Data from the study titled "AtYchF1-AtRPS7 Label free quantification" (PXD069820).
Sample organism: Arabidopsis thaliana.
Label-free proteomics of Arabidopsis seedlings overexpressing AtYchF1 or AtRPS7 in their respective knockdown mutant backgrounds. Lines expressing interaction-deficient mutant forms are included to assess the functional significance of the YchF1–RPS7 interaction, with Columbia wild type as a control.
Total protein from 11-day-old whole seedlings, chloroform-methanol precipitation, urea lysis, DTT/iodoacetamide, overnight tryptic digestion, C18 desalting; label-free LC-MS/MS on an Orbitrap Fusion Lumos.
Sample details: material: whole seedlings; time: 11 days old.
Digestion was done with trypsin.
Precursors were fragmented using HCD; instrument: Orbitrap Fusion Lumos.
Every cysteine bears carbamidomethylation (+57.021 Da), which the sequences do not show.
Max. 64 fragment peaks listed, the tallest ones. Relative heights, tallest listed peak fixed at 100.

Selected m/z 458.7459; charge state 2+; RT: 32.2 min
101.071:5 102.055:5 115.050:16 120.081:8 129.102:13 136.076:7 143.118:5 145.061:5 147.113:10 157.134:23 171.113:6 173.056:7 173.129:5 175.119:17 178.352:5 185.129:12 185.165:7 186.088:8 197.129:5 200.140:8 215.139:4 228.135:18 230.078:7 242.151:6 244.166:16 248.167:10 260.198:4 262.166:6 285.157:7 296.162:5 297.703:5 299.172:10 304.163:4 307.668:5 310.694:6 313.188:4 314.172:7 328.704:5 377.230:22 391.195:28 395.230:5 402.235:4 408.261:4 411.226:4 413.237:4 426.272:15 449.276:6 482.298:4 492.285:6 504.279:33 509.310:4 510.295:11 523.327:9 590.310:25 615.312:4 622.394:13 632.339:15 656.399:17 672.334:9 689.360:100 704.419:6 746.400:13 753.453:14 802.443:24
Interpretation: (carb)-ALGQISER (confidence 85%); or something else (confidence 15%)
Mods: carbamylation on the N-terminus | Formula: C37H65N13O14 | Calculated mass: 915.4774 Da | Precursor error: -0.2 ppm | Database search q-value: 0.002 | Observed mass: 915.477 Da | Residues whose order the peaks leave open: none
Explained peaks:
689.360  y6
504.279  y4
391.195  y3
802.443  y7
228.135  b2
175.119  y1
115.050  b1
632.339  y5
299.172  internal LGQ
672.334  y6-NH3
186.088  internal GQ
200.140  a2
285.157  b3
171.113  internal LG
242.151  internal QI
102.055  imm(E)
143.118  internal LG-CO
101.071  imm(Q)
307.668  y5-H2O 2+
615.312  y5-NH3
304.163  y2